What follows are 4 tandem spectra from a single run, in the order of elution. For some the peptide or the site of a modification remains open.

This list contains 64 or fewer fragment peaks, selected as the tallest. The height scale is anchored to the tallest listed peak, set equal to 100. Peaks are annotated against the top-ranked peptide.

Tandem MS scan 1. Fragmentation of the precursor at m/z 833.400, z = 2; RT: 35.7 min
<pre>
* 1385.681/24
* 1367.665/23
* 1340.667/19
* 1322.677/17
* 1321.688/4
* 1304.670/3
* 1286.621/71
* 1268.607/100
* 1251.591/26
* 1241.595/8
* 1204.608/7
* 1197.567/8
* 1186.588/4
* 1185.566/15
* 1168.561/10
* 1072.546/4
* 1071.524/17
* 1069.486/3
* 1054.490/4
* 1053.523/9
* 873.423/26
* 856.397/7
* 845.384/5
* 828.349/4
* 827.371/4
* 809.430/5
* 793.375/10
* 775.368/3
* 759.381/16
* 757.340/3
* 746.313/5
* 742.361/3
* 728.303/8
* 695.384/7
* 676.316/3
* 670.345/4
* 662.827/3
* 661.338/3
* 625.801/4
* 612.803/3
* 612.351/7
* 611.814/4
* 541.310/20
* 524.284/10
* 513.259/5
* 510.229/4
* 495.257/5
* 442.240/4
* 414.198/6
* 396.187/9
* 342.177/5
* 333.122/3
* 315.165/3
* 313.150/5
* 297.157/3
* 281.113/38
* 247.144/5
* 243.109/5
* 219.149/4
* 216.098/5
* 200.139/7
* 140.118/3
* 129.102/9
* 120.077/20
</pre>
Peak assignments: 281.113 y2 +FD, 793.375 y7, 200.139 b2 +AK, 442.240 b4 +NQ, 541.310 b5 +V, 612.351 b6 +A, 759.381 b7 +M(ox), 873.423 b8 +N, 1071.524 b10 +PT, 1185.566 b11 +N, 1286.621 b12 +T, 1385.681 b13 +V, 775.368 y7-H2O, 297.157 b3-NH3, 524.284 b5-NH3, 695.384 b7-CH4SO, 742.361 b7-NH3, 809.430 b8-CH4SO, 856.397 b8-NH3, 1053.523 b10-H2O, 1054.490 b10-NH3, 1268.607 b12-H2O, 1321.688 b13-CH4SO, 1367.665 b13-H2O, 216.098 TN internal, 219.149 VF-CO internal, 243.109 NQ internal, 247.144 VF internal, 313.150 NPT internal, 315.165 NTV internal, 333.122 AM(ox)N internal, 342.177 NQV internal, 414.198 PTNT internal
First choice: AKNQVAM(ox)NPTNTVFD
Est. probability: 98%
Other contenders: nothing close
Elemental formula: C70H112N20O25S
Calculated monoisotopic mass: 1664.7828 Da
Bond coverage: 10 of 14
Protein: Heat shock cognate 71 kDa protein (HSPA8, P11142)

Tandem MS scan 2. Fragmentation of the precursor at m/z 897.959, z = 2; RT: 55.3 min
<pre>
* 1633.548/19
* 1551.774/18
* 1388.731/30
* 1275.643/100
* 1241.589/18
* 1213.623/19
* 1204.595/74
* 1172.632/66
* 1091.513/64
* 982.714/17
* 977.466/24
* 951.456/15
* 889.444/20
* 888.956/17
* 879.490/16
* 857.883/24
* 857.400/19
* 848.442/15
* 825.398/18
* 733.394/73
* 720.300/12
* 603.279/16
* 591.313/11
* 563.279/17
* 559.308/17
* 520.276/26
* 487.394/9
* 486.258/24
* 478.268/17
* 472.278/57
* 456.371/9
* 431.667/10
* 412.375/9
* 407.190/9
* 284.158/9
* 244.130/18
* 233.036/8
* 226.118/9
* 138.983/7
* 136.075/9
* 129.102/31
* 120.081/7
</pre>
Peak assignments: 733.394 y6, 848.442 y7 +D, 977.466 y8 +E, 1091.513 y9 +N, 1204.595 y10 +L, 1275.643 y11 +A, 1388.731 y12 +I, 1551.774 y13 +Y, 244.130 b2 +KD, 407.190 b3 +Y, 520.276 b4 +I, 591.313 b5 +A, 603.279 y5-NH3, 825.398 y14-NH3 2+, 226.118 b2-H2O, 888.956 prec-H2O 2+, 889.444 prec-NH3 2+, 136.075 imm(Y)
First choice: KDYIALNEDLRSWTA
Est. probability: 75%
Other contenders: KDYLALNEDLRSWTA - 25%
The sequence fits with Ile and with Leu.

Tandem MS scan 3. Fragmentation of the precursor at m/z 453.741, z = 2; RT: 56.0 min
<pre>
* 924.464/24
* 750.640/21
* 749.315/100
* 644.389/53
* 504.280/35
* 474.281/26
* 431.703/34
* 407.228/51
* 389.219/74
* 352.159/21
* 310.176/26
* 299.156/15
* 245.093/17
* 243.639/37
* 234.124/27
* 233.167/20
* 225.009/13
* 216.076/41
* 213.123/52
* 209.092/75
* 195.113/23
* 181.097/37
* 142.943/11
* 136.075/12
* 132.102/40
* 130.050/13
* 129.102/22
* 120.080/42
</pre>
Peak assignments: 213.123 y2 +PP, 310.176 y3 +P, 407.228 y4 +P, 504.280 y5 +P, 209.092 b2 +(pyro)-QP, 195.113 y2-H2O, 389.219 y4-H2O, 181.097 a2
First choice: (pyro)-QPPPPPPPP
Est. probability: 70%
Other contenders: VMTAPPPPP - 25%
The fragments do not clearly separate these candidates.

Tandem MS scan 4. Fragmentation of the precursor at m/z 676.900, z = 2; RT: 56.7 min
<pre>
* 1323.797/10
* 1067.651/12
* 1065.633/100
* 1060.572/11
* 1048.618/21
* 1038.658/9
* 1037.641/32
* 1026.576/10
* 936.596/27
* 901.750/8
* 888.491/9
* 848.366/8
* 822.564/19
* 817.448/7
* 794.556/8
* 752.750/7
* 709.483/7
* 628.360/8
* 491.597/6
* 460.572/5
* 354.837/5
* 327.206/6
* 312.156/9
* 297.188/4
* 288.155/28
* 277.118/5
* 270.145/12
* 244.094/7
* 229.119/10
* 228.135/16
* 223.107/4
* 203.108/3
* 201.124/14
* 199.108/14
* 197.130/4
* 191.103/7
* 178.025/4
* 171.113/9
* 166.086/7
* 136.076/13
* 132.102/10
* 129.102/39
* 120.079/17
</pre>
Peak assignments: 191.103 y2 +TA, 288.155 y3 +P, 1026.576 y9, 228.135 b2 +LN, 327.206 b3 +V, 709.483 b6 +LRI, 822.564 b7 +I, 936.596 b8 +N, 1065.633 b9 +E, 270.145 y3-H2O, 1048.618 b9-NH3, 171.113 PT-CO internal, 199.108 PT internal, 244.094 NE internal
First choice: LNVLRIINEPTA
Est. probability: 98%
Other contenders: nothing close
Elemental formula: C60H105N17O18
Calculated monoisotopic mass: 1351.7823 Da
Bond coverage: 7 of 11

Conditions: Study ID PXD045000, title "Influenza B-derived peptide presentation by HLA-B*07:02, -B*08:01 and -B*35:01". Derived from Homo sapiens. Sample details: strain: C1R.B*07:02; material: B-lymphoblastoid cells; genotype: transfected with HLA-B*07:02; treatment: uninfected; extract: HLA class I peptides immunopurified with W6/32 antibody; fraction: pool 6. The peptides were measured without protease digestion. Instrument of acquisition: Q Exactive.